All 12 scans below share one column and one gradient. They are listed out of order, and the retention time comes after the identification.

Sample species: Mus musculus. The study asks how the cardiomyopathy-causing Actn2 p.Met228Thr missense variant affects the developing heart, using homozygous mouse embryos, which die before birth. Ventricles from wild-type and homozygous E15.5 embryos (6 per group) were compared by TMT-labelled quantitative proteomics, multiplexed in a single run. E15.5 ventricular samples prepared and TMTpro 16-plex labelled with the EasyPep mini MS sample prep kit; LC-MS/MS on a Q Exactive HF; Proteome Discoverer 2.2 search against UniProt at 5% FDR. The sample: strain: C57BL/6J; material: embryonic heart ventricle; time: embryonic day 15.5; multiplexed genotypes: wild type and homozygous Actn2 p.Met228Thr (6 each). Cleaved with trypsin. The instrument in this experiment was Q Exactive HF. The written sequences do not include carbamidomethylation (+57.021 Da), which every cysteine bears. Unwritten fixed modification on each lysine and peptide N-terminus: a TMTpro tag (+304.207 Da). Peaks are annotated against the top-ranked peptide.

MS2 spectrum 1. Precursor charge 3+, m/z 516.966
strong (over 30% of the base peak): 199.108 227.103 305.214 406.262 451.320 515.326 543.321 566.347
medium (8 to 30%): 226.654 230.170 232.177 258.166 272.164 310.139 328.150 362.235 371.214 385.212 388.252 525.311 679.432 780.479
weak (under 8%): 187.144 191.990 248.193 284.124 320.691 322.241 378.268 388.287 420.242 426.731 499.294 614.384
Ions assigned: 451.320 [y1 +K] | 566.347 [y2 +D] | 679.432 [y3 +L] | 780.479 [y4 +T] | 406.262 [b1 +T] | 543.321 [b2 +H] | 272.164 [b2++] | 320.691 [b3++ +P] | 385.212 [b4++ +E] | 525.311 [b2-H2O] | 426.731 [b5-H2O++] | 378.268 [a1] | 515.326 [a2] | 199.108 [int PE-CO] | 227.103 [int PE] | 310.139 [int PET-H2O] | 328.150 [int PET] | 305.214 [tag ion]
First choice: THPETLDK
Certainty: very high, 99%
Lower-ranked matches: nothing close
RT (min): 17.9

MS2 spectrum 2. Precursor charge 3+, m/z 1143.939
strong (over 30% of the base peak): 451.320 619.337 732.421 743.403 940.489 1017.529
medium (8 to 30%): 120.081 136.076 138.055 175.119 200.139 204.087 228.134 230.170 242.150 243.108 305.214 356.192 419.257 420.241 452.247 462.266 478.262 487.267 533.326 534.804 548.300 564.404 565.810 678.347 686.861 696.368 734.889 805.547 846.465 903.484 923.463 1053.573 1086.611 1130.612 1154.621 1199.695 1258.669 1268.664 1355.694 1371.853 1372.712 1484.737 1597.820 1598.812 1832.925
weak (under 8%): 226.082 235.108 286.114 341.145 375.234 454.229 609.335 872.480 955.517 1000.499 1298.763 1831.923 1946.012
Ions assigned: 175.119 [y1 +R] | 375.234 [y3 +SL] | 462.266 [y4 +S] | 609.335 [y5 +F] | 696.368 [y6 +S] | 940.489 [y8 +PF] | 1053.573 [y9 +L] | 1154.621 [y10 +T] | 1268.664 [y11 +N] | 1355.694 [y12 +S] | 678.347 [y12++] | 1484.737 [y13 +E] | 1597.820 [y14 +L] | 1831.923 [y16 +SF] | 419.257 [b1 +N] | 548.300 [b2 +E] | 619.337 [b3 +A] | 732.421 [b4 +I] | 846.465 [b5 +N] | 903.484 [b6 +G] | 1017.529 [b7 +N] | 1130.612 [b8 +L] | 1258.669 [b9 +Q] | 1372.712 [b10 +N] | 923.463 [y8-NH3] | 1000.499 [b7-NH3] | 200.139 [int IN-CO] | 228.134 [int IN] | 235.108 [int SF] | 242.150 [int LQ] | 243.108 [int QN] | 286.114 [int NGN] | 356.192 [int NLQ] | 120.081 [imm. F] | 305.214 [tag ion] | 1598.812 [y14 isotope] | 1832.925 [y16 isotope]
First choice: NEAINGNLQNILSFLESNTLPFSFSSLR
Certainty: very high, 99%
Lower-ranked matches: nothing close
Likely also present: DIPNGATLLVGGFGLCGIPENLIGALLK (3+), giving 451.320 [y1] | 533.326 [b2] | 564.404 [y2] | 805.547 [y5] | 872.480 [b6] | 1086.611 [b8] | 1199.695 [b9] | 1298.763 [b10] | 1371.853 [y10]
RT (min): 39.5

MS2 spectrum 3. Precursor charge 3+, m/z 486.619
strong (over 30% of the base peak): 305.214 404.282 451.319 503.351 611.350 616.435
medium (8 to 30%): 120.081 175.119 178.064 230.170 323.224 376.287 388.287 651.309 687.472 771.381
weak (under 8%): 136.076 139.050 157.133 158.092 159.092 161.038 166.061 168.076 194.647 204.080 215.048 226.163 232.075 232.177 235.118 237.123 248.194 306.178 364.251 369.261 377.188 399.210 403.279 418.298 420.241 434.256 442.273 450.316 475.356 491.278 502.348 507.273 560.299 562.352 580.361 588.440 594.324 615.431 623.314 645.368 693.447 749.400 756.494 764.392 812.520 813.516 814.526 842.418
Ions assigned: 451.319 [y1 +K] | 226.163 [y1++] | 611.350 [y2 +C] | 306.178 [y2++] | 771.381 [y3 +C] | 842.418 [y4 +A] | 404.282 [b1 +V] | 503.351 [b2 +V] | 616.435 [b3 +L] | 687.472 [b4 +A] | 594.324 [y2-NH3] | 376.287 [a1] | 475.356 [a2] | 588.440 [a3] | 204.080 [int AC-CO] | 232.075 [int AC] | 305.214 [tag ion]
First choice: VVLACCK
Certainty: very high, 99%
Lower-ranked matches: nothing close
RT (min): 22.9

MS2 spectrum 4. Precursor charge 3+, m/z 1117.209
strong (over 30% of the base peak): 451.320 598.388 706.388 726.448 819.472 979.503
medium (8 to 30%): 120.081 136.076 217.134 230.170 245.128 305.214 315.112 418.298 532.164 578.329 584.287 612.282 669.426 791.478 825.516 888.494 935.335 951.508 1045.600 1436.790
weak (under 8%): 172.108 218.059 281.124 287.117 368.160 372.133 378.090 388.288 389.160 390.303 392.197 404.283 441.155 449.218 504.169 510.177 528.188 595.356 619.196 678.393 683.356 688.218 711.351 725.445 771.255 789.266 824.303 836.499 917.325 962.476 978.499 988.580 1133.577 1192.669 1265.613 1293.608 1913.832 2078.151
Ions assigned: 451.320 [y1 +K] | 598.388 [y2 +F] | 669.426 [y3 +A] | 726.448 [y4 +G] | 825.516 [y5 +V] | 988.580 [y6 +Y] | 1045.600 [y7 +G] | 1192.669 [y8 +F] | 1436.790 [y10 +PF] | 418.298 [b1 +L] | 578.329 [b2 +C] | 706.388 [b3 +Q] | 819.472 [b4 +L] | 979.503 [b5 +C] | 1133.577 [b7 +PG] | 1293.608 [b8 +C] | 1913.832 [b14] | 962.476 [b5-NH3] | 390.303 [a1] | 678.393 [a3] | 791.478 [a4] | 951.508 [a5] | 1265.613 [a8] | 217.134 [int PF-CO] | 218.059 [int GC] | 245.128 [int PF] | 315.112 [int CPG] | 368.160 [int FGY] | 372.133 [int PGCG] | 378.090 [int CGC] | 392.197 [int PFF] | 449.218 [int PFFG] | 532.164 [int PGCGC] | 612.282 [int PFFGY] | 619.196 [int PGCGCS] | 711.351 [int PFFGYV] | 120.081 [imm. F] | 136.076 [imm. Y] | 305.214 [tag ion]
First choice: LCQLCPGCGCSSTQPFFGYVGAFK
Certainty: very high, 99%
Lower-ranked matches: nothing close
RT (min): 34.2

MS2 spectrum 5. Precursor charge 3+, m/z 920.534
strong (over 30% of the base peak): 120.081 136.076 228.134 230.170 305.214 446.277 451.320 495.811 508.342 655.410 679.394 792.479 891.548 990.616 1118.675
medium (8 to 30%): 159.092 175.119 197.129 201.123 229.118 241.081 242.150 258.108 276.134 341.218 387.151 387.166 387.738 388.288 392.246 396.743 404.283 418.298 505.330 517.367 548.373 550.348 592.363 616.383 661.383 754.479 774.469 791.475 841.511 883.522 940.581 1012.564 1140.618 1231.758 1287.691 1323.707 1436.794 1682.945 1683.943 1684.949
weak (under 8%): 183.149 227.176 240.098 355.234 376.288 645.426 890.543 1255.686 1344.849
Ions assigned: 451.320 [y1 +K] | 508.342 [y2 +G] | 655.410 [y3 +F] | 754.479 [y4 +V] | 883.522 [y5 +E] | 1012.564 [y6 +E] | 1140.618 [y7 +Q] | 1287.691 [y8 +F] | 392.246 [b1 +S] | 505.330 [b2 +L] | 592.363 [b3 +S] | 679.394 [b4 +S] | 792.479 [b5 +L] | 891.548 [b6 +V] | 990.616 [b7 +V] | 1118.675 [b8 +Q] | 1231.758 [b9 +L] | 1344.849 [b10 +L] | 661.383 [b4-H2O] | 774.469 [b5-H2O] | 201.123 [int LS] | 227.176 [int LL] | 228.134 [int VQ] | 229.118 [int EV] | 240.098 [int QE-H2O] | 242.150 [int QL] | 258.108 [int QE] | 276.134 [int QF] | 341.218 [int VQL] | 355.234 [int QLL] | 387.151 [int QEE] | 120.081 [imm. F] | 305.214 [tag ion]
First choice: SLSSLVVQLLQFQEEVFGK
Certainty: very high, 99%
Lower-ranked matches: nothing close
RT (min): 40.0

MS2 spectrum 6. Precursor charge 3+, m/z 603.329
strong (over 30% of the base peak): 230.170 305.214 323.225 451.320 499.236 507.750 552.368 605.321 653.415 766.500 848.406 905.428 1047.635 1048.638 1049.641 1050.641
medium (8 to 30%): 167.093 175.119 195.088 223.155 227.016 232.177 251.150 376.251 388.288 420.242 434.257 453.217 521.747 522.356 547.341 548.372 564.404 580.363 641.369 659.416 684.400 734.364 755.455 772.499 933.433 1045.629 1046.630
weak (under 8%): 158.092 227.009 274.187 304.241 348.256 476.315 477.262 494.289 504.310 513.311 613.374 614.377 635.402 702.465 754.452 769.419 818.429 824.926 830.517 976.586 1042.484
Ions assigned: 451.320 [y1 +K] | 552.368 [y2 +T] | 653.415 [y3 +T] | 766.500 [y4 +I] | 420.242 [b1 +D] | 477.262 [b2 +G] | 605.321 [b3 +Q] | 734.364 [b4 +E] | 848.406 [b5 +N] | 905.428 [b6 +G] | 1042.484 [b7 +H] | 521.747 [b7++] | 635.402 [y3-H2O] | 305.214 [tag ion]
First choice: DGQENGHITTK
Certainty: very high, 99%
Lower-ranked matches: nothing close
RT (min): 17.1

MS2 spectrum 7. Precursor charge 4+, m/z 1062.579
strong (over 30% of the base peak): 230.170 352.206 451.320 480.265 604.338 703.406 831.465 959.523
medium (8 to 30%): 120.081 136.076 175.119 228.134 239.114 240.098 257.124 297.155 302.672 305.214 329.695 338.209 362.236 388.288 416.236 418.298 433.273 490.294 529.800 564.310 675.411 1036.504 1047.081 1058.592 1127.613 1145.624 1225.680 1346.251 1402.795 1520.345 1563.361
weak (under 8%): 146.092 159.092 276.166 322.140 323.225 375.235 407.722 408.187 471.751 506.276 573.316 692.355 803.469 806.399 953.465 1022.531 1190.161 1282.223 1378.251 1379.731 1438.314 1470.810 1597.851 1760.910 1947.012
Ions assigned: 175.119 [y1 +R] | 276.166 [y2 +T] | 375.235 [y3 +V] | 506.276 [y4 +M] | 692.355 [y5 +W] | 806.399 [y6 +N] | 953.465 [y7 +F] | 1378.251 [y18++] | 362.236 [b1 +G] | 490.294 [b2 +Q] | 604.338 [b3 +N] | 703.406 [b4 +V] | 831.465 [b5 +Q] | 959.523 [b6 +Q] | 1058.592 [b7 +V] | 1145.624 [b8 +S] | 1379.731 [b10 +YA] | 1036.504 [y8-CH4SO] | 1597.851 [y10-CH4SO] | 1760.910 [y11-CH4SO] | 1947.012 [y13-CH4SO] | 1346.251 [y18-CH4SO++] | 1127.613 [b8-H2O] | 675.411 [a4] | 803.469 [a5] | 228.134 [int VQ] | 257.124 [int QQ] | 322.140 [int SYA] | 120.081 [imm. F] | 136.076 [imm. Y] | 159.092 [imm. W] | 305.214 [tag ion]
First choice: GQNVQQVSYAIGALAKSVYEKM[Oxidation]FNWMVTR
Certainty: very high, 99%
Lower-ranked matches: nothing close
RT (min): 36.6

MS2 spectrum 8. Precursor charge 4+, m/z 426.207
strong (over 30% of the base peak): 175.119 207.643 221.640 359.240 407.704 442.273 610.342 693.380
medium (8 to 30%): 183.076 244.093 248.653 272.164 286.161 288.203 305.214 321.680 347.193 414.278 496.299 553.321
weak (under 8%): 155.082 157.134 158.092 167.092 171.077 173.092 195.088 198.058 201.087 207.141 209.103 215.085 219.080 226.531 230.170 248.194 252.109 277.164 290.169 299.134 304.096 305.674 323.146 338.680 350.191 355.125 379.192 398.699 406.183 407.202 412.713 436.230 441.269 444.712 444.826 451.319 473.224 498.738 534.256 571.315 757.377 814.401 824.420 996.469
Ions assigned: 175.119 [y1 +R] | 288.203 [y2 +I] | 359.240 [y3 +A] | 496.299 [y4 +H] | 248.653 [y4++] | 553.321 [y5 +G] | 277.164 [y5++] | 610.342 [y6 +G] | 305.674 [y6++] | 757.377 [y7 +M[Oxidation]] | 379.192 [y7++] | 444.712 [y8++ +M] | 442.273 [b1 +H] | 221.640 [b1++] | 571.315 [b2 +E] | 286.161 [b2++] | 321.680 [b3++ +A] | 350.191 [b4++ +G] | 814.401 [b5 +D] | 407.704 [b5++] | 473.224 [b6++ +M] | 158.092 [y1-NH3] | 693.380 [y7-CH4SO] | 347.193 [y7-CH4SO++] | 824.420 [y8-CH4SO] | 412.713 [y8-CH4SO++] | 996.469 [y10-CH4SO] | 398.699 [b5-H2O++] | 414.278 [a1] | 167.092 [int GH-CO] | 173.092 [int EA-CO] | 183.076 [int EA-H2O] | 195.088 [int GH] | 201.087 [int EA] | 209.103 [int HA] | 244.093 [int AGD] | 252.109 [int GGH] | 304.096 [int GDM] | 323.146 [int GGHA] | 305.214 [tag ion]
First choice: HEAGDMM[Oxidation]GGHAIR
Certainty: very high, 99%
Lower-ranked matches: nothing close
RT (min): 15.4

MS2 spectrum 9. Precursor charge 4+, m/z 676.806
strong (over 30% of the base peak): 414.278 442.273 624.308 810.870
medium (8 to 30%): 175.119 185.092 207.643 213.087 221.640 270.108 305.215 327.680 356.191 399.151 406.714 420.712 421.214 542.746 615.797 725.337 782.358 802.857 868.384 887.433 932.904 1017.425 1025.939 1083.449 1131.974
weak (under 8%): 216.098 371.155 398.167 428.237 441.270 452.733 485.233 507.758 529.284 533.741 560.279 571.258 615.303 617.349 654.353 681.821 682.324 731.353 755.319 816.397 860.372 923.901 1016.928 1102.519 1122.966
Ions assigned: 175.119 [y1 +R] | 617.349 [y6] | 452.733 [y9++ +ASE] | 560.279 [y11++ +SQ] | 624.308 [y12++ +Q] | 681.821 [y13++ +D] | 725.337 [y14++ +S] | 782.358 [y15++ +N] | 810.870 [y16++ +G] | 868.384 [y17++ +D] | 932.904 [y18++ +E] | 1025.939 [y20++ +GE] | 1083.449 [y21++ +D] | 1131.974 [y22++ +P] | 442.273 [b1 +H] | 221.640 [b1++] | 654.353 [b3 +PD] | 327.680 [b3++] | 356.191 [b4++ +G] | 420.712 [b5++ +E] | 485.233 [b6++ +E] | 542.746 [b7++ +D] | 571.258 [b8++ +G] | 428.237 [y4-NH3] | 529.284 [y5-NH3] | 816.397 [y8-NH3] | 887.433 [y9-NH3] | 507.758 [y10-H2O++] | 1102.519 [y11-NH3] | 615.303 [y12-H2O++] | 615.797 [y12-NH3++] | 923.901 [y18-H2O++] | 1016.928 [y20-H2O++] | 1017.425 [y20-NH3++] | 1122.966 [y22-H2O++] | 533.741 [b7-H2O++] | 414.278 [a1] | 185.092 [int PD-CO] | 213.087 [int PD] | 216.098 [int QS] | 270.108 [int PDG] | 399.151 [int PDGE] | 305.215 [tag ion] | 421.214 [b5++ isotope] | 682.324 [y13++ isotope]
First choice: HPDGEEDGNSDQSQASEATGGRR
Certainty: very high, 99%
Lower-ranked matches: nothing close
RT (min): 14.9

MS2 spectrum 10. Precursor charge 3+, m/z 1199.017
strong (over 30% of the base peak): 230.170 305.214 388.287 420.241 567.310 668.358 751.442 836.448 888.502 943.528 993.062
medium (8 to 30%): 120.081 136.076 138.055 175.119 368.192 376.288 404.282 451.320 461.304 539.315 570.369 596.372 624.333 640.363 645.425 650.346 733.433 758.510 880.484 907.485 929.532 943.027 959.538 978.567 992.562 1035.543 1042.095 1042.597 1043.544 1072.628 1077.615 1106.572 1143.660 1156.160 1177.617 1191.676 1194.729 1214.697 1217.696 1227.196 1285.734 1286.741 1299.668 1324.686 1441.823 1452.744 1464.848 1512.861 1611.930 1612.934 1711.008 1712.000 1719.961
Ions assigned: 751.442 [y3 +KYH] | 888.502 [y4 +H] | 959.538 [y5 +A] | 1072.628 [y6 +L] | 1143.660 [y7 +A] | 1214.697 [y8 +A] | 1285.734 [y9 +A] | 1441.823 [y11 +GV] | 1512.861 [y12 +A] | 1611.930 [y13 +V] | 1711.008 [y14 +V] | 420.241 [b1 +D] | 567.310 [b2 +F] | 668.358 [b3 +T] | 836.448 [b5 +PA] | 907.485 [b6 +A] | 1035.543 [b7 +Q] | 1106.572 [b8 +A] | 1177.617 [b9 +A] | 1324.686 [b10 +F] | 1452.744 [b11 +Q] | 943.027 [b12++ +K] | 992.562 [b13++ +V] | 1042.095 [b14++ +V] | 1077.615 [b15++ +A] | 733.433 [y3-H2O] | 650.346 [b3-H2O] | 1217.696 [b19-H2O++] | 539.315 [a2] | 640.363 [a3] | 368.192 [int PAAQ] | 570.369 [int HK] | 596.372 [int KY] | 120.081 [imm. F] | 136.076 [imm. Y] | 305.214 [tag ion] | 943.528 [b12++ isotope] | 993.062 [b13++ isotope] | 1042.597 [b14++ isotope] | 1286.741 [y9 isotope] | 1612.934 [y13 isotope] | 1712.000 [y14 isotope]
First choice: DFTPAAQAAFQKVVAGVAAALAHKYH
Certainty: very high, 99%
Lower-ranked matches: nothing close
RT (min): 36.5

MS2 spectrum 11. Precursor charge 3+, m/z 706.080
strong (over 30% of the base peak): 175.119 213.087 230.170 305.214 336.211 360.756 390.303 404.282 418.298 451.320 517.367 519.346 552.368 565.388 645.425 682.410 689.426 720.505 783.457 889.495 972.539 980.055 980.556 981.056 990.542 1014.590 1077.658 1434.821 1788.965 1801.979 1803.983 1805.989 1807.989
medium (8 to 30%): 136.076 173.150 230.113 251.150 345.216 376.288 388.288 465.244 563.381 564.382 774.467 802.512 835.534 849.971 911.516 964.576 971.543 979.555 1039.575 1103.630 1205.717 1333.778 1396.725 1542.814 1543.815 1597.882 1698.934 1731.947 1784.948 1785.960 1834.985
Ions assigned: 175.119 [y1 +R] | 720.505 [y3 +LK] | 360.756 [y3++] | 835.534 [y4 +D] | 964.576 [y5 +E] | 1077.658 [y6 +L] | 1205.717 [y7 +Q] | 1333.778 [y8 +Q] | 1434.821 [y9 +T] | 1597.882 [y10 +Y] | 1698.934 [y11 +T] | 849.971 [y11++] | 418.298 [b1 +L] | 519.346 [b2 +T] | 682.410 [b3 +Y] | 783.457 [b4 +T] | 911.516 [b5 +Q] | 1039.575 [b6 +Q] | 1396.725 [b9 +LED] | 390.303 [a1] | 136.076 [imm. Y] | 305.214 [tag ion]
First choice: LTYTQQLEDLKR
Certainty: very high, 99%
Lower-ranked matches: nothing close
RT (min): 26.0

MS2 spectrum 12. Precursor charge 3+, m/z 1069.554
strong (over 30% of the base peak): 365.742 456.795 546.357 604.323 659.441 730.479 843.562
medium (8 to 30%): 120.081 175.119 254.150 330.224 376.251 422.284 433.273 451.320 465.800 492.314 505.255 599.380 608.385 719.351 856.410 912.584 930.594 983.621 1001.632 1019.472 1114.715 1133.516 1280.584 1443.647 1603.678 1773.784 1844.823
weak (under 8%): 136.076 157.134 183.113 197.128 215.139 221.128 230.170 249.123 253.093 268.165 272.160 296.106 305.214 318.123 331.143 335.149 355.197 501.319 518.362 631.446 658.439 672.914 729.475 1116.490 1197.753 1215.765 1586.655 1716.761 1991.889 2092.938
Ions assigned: 175.119 [y1 +R] | 335.149 [y2 +C] | 505.255 [y4 +GI] | 604.323 [y5 +V] | 719.351 [y6 +D] | 856.410 [y7 +H] | 1019.472 [y8 +Y] | 1133.516 [y9 +N] | 1280.584 [y10 +F] | 1443.647 [y11 +Y] | 1603.678 [y12 +C] | 1716.761 [y13 +L] | 1773.784 [y14 +G] | 1844.823 [y15 +A] | 1991.889 [y16 +F] | 2092.938 [y17 +T] | 376.251 [b1 +A] | 433.273 [b2 +G] | 546.357 [b3 +L] | 659.441 [b4 +L] | 730.479 [b5 +A] | 843.562 [b6 +L] | 930.594 [b7 +S] | 1001.632 [b8 +A] | 1114.715 [b9 +L] | 1215.765 [b10 +T] | 318.123 [y2-NH3] | 1116.490 [y9-NH3] | 1586.655 [y12-NH3] | 912.584 [b7-H2O] | 983.621 [b8-H2O] | 1197.753 [b10-H2O] | 518.362 [a3] | 631.446 [a4] | 197.128 [int LT-H2O] | 215.139 [int LT] | 221.128 [int TF-CO] | 249.123 [int TF] | 253.093 [int HD] | 254.150 [int ALS-H2O] | 272.160 [int ALS] | 331.143 [int GLC] | 120.081 [imm. F] | 136.076 [imm. Y] | 305.214 [tag ion]
First choice: AGLLALSALTFAGLCYFNYHDVGICR
Certainty: very high, 99%
Lower-ranked matches: nothing close
RT (min): 38.1